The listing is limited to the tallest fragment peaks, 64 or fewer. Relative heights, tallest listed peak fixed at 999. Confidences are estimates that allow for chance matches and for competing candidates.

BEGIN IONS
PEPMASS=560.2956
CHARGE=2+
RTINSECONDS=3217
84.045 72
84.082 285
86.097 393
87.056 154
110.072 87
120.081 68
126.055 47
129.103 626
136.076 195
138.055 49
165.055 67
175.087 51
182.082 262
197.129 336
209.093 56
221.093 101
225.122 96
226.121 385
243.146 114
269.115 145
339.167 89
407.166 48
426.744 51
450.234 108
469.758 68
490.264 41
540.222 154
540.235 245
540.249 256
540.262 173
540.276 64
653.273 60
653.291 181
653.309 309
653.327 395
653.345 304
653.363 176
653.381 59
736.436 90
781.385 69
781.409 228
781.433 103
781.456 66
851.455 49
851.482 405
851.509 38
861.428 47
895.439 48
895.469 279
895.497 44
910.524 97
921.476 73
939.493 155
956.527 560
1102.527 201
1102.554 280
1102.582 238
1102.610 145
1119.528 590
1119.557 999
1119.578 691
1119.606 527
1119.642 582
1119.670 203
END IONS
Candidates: {"[Gln->pyro-Glu]-QLNKIRDSY": "firm, 99%"}
PTMs: cyclisation to pyroglutamate on the N-terminus
Chemical formula: C49H78N14O16
Explained intensity: 35%
Protein's organism: Homo sapiens
Neutral mass: 1118.577 Da
Residues whose order the peaks leave open: Q1-L2
Ion assignments: 84.045 -> a1, 84.082 -> imm K-17, 86.097 -> imm L/I, 87.056 -> imm N, 136.076 -> imm Y, 182.082 -> y1, 197.129 -> a2, 225.122 -> b2, 269.115 -> y2, 339.167 -> b3, 450.234 -> b4-17, 469.758 -> b8(2+), 540.235 -> y4, 653.327 -> y5, 736.436 -> b6, 781.409 -> y6, 851.482 -> b7, 895.469 -> y7, 921.476 -> b8-17, 1119.578 -> prec

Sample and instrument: Sample source (organism): Homo sapiens. Conditions of this sample: extract: MHC class I immunoprecipitated peptides. Digestion: none; peptides measured without protease treatment. Which instrument? orbitrap.